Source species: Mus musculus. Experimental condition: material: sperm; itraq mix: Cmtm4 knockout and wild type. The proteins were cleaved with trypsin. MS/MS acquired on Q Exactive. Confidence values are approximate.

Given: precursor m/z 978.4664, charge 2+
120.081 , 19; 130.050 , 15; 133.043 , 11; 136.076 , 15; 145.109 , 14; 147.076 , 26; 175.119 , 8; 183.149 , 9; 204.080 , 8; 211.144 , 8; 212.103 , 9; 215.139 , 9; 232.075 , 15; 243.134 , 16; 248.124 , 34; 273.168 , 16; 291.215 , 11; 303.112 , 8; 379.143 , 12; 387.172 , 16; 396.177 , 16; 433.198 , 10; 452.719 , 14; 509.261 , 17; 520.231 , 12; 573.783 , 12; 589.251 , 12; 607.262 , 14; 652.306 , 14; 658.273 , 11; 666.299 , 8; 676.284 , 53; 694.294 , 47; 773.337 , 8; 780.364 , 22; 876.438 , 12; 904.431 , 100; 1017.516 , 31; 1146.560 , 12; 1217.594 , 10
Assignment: [+144.1021]-QC[+57.0215]SSSPLLEAC[+57.0215]AFLTQ
Chance of being right: 99%
Elemental formula: C80[13C]3H134N21[15N]O28S2 | Share of listed intensity explained: 77% | Protein: Lactotransferrin (Ltf, P08071) | Protein positions: 692-707 | Protein's organism: Mus musculus | Observed mass: 1954.918 Da | Order not shown by the fragments: P6-L7, C11-L14
Fragment matches:
120.081 immonium F
130.050 y1-17
133.043 immonium C(cam)
145.109 tag ion
147.076 y1
183.149 PL-28 internal
204.080 AC[+57.0215]-28 internal
211.144 PL internal
215.139 LT internal
232.075 AC[+57.0215] internal
243.134 LE internal
248.124 y2
273.168 b1
303.112 AC[+57.0215]A internal
379.143 C[+57.0215]AF internal
433.198 b2
520.231 b3
589.251 b4-18
607.262 b4
666.299 a5
676.284 b5-18
694.294 b5
773.337 b6-18
876.438 a7
904.431 b7
1017.516 b8
1146.560 b9
1217.594 b10